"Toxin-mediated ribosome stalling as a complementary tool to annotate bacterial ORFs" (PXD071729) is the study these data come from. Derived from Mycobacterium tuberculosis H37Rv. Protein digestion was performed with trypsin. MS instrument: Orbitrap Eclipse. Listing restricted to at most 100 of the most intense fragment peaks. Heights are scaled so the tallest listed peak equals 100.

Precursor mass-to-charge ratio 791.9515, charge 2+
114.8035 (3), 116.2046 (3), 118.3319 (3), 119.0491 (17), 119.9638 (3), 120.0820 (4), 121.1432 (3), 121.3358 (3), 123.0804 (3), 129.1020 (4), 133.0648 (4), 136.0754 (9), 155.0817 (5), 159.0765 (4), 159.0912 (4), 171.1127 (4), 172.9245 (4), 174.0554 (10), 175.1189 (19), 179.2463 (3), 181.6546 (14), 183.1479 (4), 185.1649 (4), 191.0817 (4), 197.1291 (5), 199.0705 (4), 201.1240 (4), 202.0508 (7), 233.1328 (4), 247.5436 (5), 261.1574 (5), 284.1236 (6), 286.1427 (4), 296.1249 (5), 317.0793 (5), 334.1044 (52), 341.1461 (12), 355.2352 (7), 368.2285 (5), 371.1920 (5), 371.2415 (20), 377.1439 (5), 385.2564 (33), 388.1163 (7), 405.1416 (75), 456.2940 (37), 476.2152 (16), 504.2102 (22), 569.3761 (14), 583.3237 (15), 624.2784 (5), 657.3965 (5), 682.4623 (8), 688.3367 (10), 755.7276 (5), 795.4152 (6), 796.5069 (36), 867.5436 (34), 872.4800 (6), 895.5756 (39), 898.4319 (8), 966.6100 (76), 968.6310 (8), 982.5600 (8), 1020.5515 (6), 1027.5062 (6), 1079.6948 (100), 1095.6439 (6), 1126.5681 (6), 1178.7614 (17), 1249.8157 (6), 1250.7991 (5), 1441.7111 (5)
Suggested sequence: W[+31.9898]DAVLAVNLLAPLR - strong
Modified residues: dioxidation on W1; Molecular formula: C73H119N19O20; Theoretical neutral mass: 1581.8879 Da; Explained intensity: 63%; Cleavages seen: 11 of 13; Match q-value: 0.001; Protein's organism: Mycobacterium tuberculosis
Annotation: 159.0912 is immonium W; 171.1127 is internal-AV; 175.1189 is y1+; 191.0817 is a1+; 286.1427 is internal-DAV; 334.1044 is b2+; 355.2352 is internal-AVLA; 368.2285 is y3-NH3+; 377.1439 is a3+; 385.2564 is y3+; 405.1416 is b3+; 456.2940 is y4+; 476.2152 is a4+; 504.2102 is b4+; 569.3761 is y5+; 682.4623 is y6+; 688.3367 is b6+; 796.5069 is y7+; 895.5756 is y8+; 966.6100 is y9+; 1079.6948 is y10+; 1178.7614 is y11+